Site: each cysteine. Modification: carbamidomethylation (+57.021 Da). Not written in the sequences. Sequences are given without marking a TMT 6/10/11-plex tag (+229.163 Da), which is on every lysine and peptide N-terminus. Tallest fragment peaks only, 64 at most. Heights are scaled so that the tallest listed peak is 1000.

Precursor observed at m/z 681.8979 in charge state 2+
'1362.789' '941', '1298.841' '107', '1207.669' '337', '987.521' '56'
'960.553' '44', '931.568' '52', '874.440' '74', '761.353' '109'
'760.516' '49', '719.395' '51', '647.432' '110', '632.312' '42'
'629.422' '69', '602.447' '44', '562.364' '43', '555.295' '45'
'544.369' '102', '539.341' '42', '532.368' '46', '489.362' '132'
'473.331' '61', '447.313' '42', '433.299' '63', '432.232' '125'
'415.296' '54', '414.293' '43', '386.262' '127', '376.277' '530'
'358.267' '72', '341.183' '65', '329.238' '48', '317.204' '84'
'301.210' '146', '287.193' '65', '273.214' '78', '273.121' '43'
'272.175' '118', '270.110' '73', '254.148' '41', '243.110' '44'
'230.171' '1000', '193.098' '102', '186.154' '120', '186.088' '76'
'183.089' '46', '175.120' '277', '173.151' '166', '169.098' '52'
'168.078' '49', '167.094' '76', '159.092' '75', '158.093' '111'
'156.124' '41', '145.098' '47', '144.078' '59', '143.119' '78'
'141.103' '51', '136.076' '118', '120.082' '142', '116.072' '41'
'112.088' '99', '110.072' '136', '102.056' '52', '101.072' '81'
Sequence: SDAEELLK, 0.99
Modified residues: only the fixed ones; Elemental formula: C54[13C]8H105N11[15N]2O20; Monoisotopic mass: 1361.7808 Da; Precursor error: +0.3 ppm; Matched intensity: 44%; Bonds covered: 6 of 7; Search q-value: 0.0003; Observed mass: 1361.781 Da; Specificity: one end was not made by the enzyme; Order taken from the database: A3-E4
Peak identities:
230.171: whole tag
1362.789: precursor
376.277: y1
489.362: y2
432.232: b2
761.353: b5
317.204: b1
874.440: b6
358.267: y1-H2O
987.521: b7
931.568: y6
102.056: immonium E
602.447: y3
632.312: b4

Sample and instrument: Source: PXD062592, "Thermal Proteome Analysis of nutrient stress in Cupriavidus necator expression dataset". Material from Cupriavidus necator H16 was analysed. Sample details: strain: H16; material: cells. Enzyme used for proteolysis: trypsin. Spectra from Q Exactive. Fragment peaks have been charge-reduced to 1+ wherever their charge could be determined.